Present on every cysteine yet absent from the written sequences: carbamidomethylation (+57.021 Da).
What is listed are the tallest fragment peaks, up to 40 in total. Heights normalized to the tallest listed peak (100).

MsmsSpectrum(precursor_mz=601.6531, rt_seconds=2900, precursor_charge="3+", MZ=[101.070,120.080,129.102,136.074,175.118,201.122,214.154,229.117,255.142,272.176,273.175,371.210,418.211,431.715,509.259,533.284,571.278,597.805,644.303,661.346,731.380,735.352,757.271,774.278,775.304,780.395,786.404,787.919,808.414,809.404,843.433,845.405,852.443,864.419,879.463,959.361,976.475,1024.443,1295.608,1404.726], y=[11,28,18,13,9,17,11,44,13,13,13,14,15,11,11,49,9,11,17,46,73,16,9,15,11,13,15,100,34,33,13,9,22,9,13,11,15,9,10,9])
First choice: VEIGPLTYIRQDNER
Certainty: weak, 50%
Alternative assignments: VELGPLTYIRQDNER - weak, 50%
Measured neutral mass: 1801.937 Da
Fragment assignments (best match): 787.92 y13++, 731.38 y12++, 229.12 b2, 852.44 y14++, 201.12 a2, 418.21 y3, 136.07 immonium Y, 843.43 y14-H2O++, 101.07 immonium Q, 597.81 y9++, 175.12 y1, 1404.73 y11

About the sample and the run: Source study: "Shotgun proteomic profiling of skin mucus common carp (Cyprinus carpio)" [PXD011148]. Taxonomy: Cyprinus carpio. Conditions of this sample: material: skin mucus; treatment: Ichthyophthirius multifiliis exposure by cohabitation; time: 1 day post-exposure; group: exposed 1 day. Peptides were produced with trypsin as the protease. The experiment used TripleTOF 5600 as its mass spectrometer.